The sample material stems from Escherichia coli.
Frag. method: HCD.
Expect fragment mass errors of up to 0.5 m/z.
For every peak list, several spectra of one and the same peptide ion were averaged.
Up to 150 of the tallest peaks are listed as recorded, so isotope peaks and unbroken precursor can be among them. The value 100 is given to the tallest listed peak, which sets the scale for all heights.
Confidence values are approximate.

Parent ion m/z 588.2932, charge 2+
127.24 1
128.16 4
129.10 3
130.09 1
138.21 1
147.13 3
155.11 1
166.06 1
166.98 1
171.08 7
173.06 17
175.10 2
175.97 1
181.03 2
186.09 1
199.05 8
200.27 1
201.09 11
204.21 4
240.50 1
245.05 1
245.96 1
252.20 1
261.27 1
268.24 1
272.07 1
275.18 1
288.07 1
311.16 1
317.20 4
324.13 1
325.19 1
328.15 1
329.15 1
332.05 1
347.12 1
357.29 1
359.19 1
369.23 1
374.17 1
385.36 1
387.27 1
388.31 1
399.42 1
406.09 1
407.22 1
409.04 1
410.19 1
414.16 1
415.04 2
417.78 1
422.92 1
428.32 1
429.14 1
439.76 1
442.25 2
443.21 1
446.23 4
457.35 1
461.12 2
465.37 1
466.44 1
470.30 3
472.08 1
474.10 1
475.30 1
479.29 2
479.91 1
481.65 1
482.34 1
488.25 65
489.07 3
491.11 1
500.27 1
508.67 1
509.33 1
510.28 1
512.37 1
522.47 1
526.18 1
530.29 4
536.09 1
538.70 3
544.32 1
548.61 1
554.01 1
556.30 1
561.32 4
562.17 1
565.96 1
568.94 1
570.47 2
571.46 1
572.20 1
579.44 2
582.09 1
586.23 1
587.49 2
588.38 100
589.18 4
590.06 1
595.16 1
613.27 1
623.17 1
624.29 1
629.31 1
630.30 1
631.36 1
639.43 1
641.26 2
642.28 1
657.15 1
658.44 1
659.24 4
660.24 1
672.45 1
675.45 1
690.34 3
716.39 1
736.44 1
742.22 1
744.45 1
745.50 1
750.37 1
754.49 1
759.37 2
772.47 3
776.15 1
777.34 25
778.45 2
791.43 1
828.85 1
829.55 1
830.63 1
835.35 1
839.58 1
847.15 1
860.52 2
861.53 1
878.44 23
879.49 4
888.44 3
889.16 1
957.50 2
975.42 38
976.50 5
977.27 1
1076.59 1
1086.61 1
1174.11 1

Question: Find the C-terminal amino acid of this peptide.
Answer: Lysine (K).

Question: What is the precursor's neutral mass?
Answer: By the relation M = (m/z − 1.00728) × 2, M is 1174.572 Da.

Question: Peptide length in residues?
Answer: Its length is 11 residues.

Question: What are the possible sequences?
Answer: VTPTSEDELGK
Probability: 0.99
Lower-ranked matches: none close

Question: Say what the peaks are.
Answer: y1 (147.13) | y2 (204.21) | y3 (317.20) | y4 (446.23) | y5 (561.32) | y6 (690.34) | y7 (777.34) | y8 (878.44) | y9 (975.42) | y9++ (488.25) | y10++ (538.70) | b2 (201.09) | y7-H2O (759.37) | y8-H2O (860.52) | y9-H2O (957.50) | a2 (173.06) | parent-H2O++ (579.44) | y5 13C (562.17) | y7 13C (778.45) | y8-H2O 13C (861.53) | y8 13C (879.49) | y9 13C (976.50)

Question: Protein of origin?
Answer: Signal transduction histidine-protein kinase BaeS (baeS, P30847), residues 212 to 222.

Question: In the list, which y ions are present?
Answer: y1, y2, y3, y4, y5, y6, y7, y8, y9 and y10.

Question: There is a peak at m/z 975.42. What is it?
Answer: m/z 975.42 = y9; the last 9 residues (PTSEDELGK), charge 1+.

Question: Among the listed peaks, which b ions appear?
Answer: b2.